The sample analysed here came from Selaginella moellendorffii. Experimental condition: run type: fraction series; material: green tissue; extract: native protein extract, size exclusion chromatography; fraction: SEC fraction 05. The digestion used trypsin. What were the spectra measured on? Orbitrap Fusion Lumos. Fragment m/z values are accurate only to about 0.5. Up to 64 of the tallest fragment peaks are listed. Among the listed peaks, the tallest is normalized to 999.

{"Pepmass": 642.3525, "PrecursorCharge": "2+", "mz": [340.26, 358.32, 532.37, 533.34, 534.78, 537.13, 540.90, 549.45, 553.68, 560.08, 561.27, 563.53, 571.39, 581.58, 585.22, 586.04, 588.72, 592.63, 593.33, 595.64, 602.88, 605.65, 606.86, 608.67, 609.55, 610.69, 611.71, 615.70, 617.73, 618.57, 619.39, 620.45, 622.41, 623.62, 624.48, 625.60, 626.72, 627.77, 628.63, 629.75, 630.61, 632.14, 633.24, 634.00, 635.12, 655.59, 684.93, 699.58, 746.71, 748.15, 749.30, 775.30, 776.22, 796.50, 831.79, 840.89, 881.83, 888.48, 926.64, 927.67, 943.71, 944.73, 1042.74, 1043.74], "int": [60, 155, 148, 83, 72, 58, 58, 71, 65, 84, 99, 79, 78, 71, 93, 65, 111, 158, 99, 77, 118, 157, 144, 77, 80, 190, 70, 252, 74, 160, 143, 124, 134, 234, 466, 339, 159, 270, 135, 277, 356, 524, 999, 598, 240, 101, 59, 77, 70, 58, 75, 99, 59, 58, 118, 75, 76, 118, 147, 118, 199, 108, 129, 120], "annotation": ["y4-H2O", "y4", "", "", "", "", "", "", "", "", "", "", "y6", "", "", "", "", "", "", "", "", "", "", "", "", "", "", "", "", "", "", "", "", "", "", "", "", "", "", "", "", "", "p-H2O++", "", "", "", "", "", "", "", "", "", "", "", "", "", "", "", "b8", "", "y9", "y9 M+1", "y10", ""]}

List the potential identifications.
* IKVDQENVPGGK (prob. 0.98)

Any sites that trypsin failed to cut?
1 (after K2).